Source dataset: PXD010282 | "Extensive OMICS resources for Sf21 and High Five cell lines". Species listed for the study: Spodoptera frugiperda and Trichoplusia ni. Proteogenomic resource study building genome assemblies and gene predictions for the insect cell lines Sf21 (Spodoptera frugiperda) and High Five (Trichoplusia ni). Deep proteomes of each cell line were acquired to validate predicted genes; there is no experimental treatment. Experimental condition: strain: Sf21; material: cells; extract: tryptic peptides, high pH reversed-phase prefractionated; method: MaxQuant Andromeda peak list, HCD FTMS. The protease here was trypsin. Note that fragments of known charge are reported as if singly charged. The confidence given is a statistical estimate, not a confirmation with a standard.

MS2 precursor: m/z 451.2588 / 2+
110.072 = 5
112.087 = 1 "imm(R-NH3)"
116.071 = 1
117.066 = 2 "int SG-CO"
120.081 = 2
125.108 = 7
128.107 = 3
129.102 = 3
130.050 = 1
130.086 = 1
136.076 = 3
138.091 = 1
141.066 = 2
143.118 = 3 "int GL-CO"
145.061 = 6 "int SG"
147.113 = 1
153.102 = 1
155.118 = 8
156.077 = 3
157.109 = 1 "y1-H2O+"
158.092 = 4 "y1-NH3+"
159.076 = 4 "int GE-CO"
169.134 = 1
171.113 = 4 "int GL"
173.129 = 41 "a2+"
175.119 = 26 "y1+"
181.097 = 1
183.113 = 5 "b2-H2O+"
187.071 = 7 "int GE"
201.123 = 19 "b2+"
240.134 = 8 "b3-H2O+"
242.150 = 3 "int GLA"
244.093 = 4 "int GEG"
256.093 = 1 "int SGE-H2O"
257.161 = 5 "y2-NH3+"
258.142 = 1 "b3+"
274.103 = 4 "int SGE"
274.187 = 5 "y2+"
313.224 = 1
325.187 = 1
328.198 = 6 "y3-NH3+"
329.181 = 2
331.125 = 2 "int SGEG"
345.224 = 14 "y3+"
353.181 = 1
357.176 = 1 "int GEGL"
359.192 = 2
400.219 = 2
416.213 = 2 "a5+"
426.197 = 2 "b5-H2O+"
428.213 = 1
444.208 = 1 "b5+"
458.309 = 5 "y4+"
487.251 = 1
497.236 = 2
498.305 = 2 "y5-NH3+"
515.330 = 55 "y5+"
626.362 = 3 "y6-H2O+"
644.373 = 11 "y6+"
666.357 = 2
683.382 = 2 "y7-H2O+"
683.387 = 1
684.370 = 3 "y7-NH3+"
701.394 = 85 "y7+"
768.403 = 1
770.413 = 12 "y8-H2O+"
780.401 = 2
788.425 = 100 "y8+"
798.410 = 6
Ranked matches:
* LSGEGLAVR (confidence 99%)
Chemical formula: C38H68N12O13
Monoisotopic mass: 900.5029 Da
Error: +0.2 ppm
Explained intensity: 86%
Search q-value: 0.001
Observed mass: 900.503 Da
Order not fixed by the main ion series: none